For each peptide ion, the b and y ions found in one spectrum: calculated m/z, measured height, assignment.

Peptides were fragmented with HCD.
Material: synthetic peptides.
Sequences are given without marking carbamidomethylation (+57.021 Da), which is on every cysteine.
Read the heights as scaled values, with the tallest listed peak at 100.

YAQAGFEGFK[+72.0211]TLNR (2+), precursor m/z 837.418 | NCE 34
175.119 12 y1
235.108 21 b2
289.162 10 y2
363.166 36 b3
402.246 10 y3
434.203 6 b4
491.225 2 b5
503.294 26 y4
638.293 2 b6
703.410 19 y5
850.478 13 y6
907.500 77 y7
1036.542 52 y8
1183.611 34 y9
1240.632 100 y10
1311.669 76 y11
1439.728 9 y12
1510.765 3 y13

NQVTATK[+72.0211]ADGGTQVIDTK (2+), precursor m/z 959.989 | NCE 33
147.113 8 y1
243.109 100 b2
248.160 28 y2
342.177 43 b3
363.187 22 y3
443.225 14 b4
476.271 23 y4
514.262 4 b5
575.340 13 y5
615.310 4 b6
703.398 5 y6
804.446 4 y7
861.468 6 y8
918.489 24 y9
1001.490 2 b9
1033.516 23 y10
1058.511 1 b10
1104.553 34 y11
1304.669 15 y12
1405.717 21 y13
1476.754 15 y14
1577.802 22 y15
1676.870 4 y16

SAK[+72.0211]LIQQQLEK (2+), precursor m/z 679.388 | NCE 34
147.113 26 y1
159.076 8 b2
276.155 7 y2
359.193 100 b3
389.239 9 y3
472.277 18 b4
517.298 15 y4
585.361 3 b5
600.353 4 y9^2
645.357 22 y5
713.419 3 b6
773.415 32 y6
886.499 65 y7
999.583 47 y8
1199.699 8 y9

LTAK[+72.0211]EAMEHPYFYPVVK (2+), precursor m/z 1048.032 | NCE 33
147.113 49 y1
215.139 41 b2
246.181 52 y2
286.176 30 b3
442.302 100 y4
486.292 18 b4
605.366 26 y5
672.319 7 b11^2
686.372 11 b6
745.853 14 b12^2
752.434 12 y6
805.390 8 y13^2
905.448 11 y14^2
915.497 13 y7
925.445 44 b15^2
940.966 14 y15^2
991.490 8 y16^2
1012.550 77 y8
1083.514 40 b9
1149.609 27 y9
1278.652 14 y10
1409.692 9 y11
1480.729 25 y12
1490.698 29 b12
1609.772 25 y13
1653.762 42 b13

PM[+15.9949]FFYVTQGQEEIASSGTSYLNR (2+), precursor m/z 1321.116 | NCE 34
175.119 100 y1
245.095 68 b2
392.164 37 b3
539.232 16 b4
565.309 11 y4
702.296 12 b5
984.474 23 y9
1055.512 34 y10
1611.761 13 y15
1739.819 12 y16
1840.867 16 y17
1939.936 18 y18

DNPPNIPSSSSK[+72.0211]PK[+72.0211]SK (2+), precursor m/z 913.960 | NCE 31
147.113 5 y1
230.077 24 b2
234.145 3 y2
327.130 2 b3
424.183 2 b4
434.261 1 y3
531.314 40 y4
538.226 3 b5
651.310 15 b6
731.430 2 y5
750.899 5 y13^2
799.425 100 y14^2
818.462 7 y6
905.494 1 y7
992.526 1 y8
1079.558 3 y9
1176.611 54 y10
1289.695 1 y11
1403.738 1 y12
1500.790 13 y13

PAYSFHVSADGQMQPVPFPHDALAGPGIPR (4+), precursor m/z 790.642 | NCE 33
169.097 29 b2
175.119 62 y1
272.172 21 y2
332.160 8 b3
352.164 10 b6^2
538.246 8 b10^2
539.330 9 y5
552.301 28 y11^2
566.261 5 b5
566.757 6 b11^2
596.352 28 y6
600.828 100 y12^2
630.786 37 b12^2
667.389 27 y7
696.306 13 b13^2
703.320 18 b6
722.888 63 y14^2
780.473 16 y8
802.388 19 b7
820.949 20 y16^2
851.510 27 y9
855.406 6 b24^3
960.457 18 b9
966.537 28 y10
1043.039 13 y20^2
1075.484 13 b10
1103.596 21 y11
1132.506 16 b11
1200.648 56 y12
1260.564 33 b12
1347.717 6 y13
1391.605 13 b13
1444.770 32 y14